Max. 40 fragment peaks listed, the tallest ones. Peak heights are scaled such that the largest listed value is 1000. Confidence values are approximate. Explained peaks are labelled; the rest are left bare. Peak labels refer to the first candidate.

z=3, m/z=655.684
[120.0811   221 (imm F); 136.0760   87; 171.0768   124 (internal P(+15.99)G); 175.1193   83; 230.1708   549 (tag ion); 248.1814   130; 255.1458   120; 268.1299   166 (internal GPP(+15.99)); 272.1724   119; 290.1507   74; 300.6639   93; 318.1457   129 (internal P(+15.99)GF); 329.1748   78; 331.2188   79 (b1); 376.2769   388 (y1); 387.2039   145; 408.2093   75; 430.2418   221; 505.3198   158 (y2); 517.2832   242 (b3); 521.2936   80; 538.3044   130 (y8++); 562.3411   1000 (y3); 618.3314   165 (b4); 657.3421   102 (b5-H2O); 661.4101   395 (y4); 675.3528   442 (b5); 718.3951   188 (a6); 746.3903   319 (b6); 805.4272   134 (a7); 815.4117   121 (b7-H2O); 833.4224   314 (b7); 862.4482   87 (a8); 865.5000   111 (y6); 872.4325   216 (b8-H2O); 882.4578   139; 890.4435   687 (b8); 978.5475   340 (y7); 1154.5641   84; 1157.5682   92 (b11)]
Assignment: (+229.16)-TGETGASGPP(+15.99)GFVGEK(+229.16)
Conf.: high
PTMs: a TMT 6/10/11-plex tag on the N-terminus, oxidation on P10 and a TMT 6/10/11-plex tag on K16 | Calculated mass: 1964.0257 Da | Protein match: Collagen alpha-2(I) chain (Col1a2, Q01149) | Species: Mus musculus | Precursor neutral mass: 1964.030 Da | Residues the ladder does not order: G2-E3

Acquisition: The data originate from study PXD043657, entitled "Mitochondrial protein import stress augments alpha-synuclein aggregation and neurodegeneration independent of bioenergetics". Sample origin: Mus musculus. Sample details: material: spinal cord, Triton X-100 insoluble fraction; extract: 0.5% Triton X-100 insoluble fraction. The proteins had been digested by trypsin. Data were collected on Orbitrap Fusion Lumos.